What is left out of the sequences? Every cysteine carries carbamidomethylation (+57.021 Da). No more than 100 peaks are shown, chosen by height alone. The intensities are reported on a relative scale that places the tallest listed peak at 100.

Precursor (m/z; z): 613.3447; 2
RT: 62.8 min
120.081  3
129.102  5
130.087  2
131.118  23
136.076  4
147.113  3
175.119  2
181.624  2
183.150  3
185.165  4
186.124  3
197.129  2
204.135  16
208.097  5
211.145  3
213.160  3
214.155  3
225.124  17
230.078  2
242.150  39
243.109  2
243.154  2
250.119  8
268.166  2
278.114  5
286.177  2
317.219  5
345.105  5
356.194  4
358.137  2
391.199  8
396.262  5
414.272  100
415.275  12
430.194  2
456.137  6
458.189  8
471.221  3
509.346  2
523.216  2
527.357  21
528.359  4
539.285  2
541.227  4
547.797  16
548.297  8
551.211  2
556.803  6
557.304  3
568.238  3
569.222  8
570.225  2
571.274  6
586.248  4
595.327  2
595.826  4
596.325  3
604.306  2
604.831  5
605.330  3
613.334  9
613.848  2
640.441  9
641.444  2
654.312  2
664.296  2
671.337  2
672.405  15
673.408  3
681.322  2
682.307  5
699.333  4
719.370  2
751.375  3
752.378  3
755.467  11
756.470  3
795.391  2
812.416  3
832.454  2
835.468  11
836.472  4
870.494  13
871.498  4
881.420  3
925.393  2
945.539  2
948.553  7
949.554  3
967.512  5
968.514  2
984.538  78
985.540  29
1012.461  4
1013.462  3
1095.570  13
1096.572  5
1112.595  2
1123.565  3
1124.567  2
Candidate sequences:
1. LQNDDILPLGK 99%
Modified residues: none
Explained intensity: 73%
Bond coverage: 10 of 10
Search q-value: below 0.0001
Neutral mass: 1224.675 Da
Order not shown by the fragments: none
Ion assignments: 129.102 = y1-H2O, 130.087 = y1-NH3, 147.113 = y1, 183.150 = int. LP-CO, 186.124 = y2-H2O, 204.135 = y2, 211.145 = int. LP, 214.155 = a2, 225.124 = b2-NH3, 230.078 = int. ND, 242.150 = b2, 243.109 = int. QN, 243.154 = b2 M+1, 268.166 = int. PLG, 317.219 = y3, 345.105 = int. NDD, 356.194 = b3, 358.137 = int. QND, 396.262 = y4-H2O, 414.272 = y4, 415.275 = y4 M+1, 458.189 = int. NDDI, 471.221 = b4, 527.357 = y5, 528.359 = y5 M+1, 547.797 = y10-H2O++, 548.297 = y10-H2O++ M+1, 556.803 = y10++, 557.304 = y10++ M+1, 568.238 = b5-H2O, 569.222 = b5-NH3, 570.225 = b5-NH3 M+1, 586.248 = b5, 604.831 = p-NH3++, 605.330 = p-NH3++ M+1, 640.441 = y6, 641.444 = y6 M+1, 671.337 = a6, 681.322 = b6-H2O, 682.307 = b6-NH3, 699.333 = b6, 755.467 = y7, 756.470 = y7 M+1, 795.391 = b7-NH3, 812.416 = b7, 870.494 = y8, 871.498 = y8 M+1, 967.512 = y9-NH3, 968.514 = y9-NH3 M+1, 984.538 = y9, 985.540 = y9 M+1, 1095.570 = y10-NH3, 1096.572 = y10-NH3 M+1, 1112.595 = y10

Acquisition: The sample was taken from Cricetulus griseus. A non-antibody-producing CHO-K1GS cell line was grown in shake flasks to compare the proteome of exponential and stationary growth phases. Cells were harvested at 96 h (exponential, n = 4 flasks) and at 168 h (stationary, n = 4 flasks) after seeding. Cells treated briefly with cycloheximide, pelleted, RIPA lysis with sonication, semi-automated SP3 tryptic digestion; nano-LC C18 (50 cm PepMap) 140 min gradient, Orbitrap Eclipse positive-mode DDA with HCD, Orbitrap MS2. Experimental condition: strain: CHO-K1GS (non-antibody producing); material: cell pellet; medium: CD FortiCHO with 4 mM L-glutamine; treatment: cycloheximide before harvest; dose: 100 µg/ml for 5 min; time: 96 h (exponential phase). The protein sample was treated with trypsin for digestion. Spectra were acquired by HCD fragmentation; the instrument was Orbitrap Eclipse.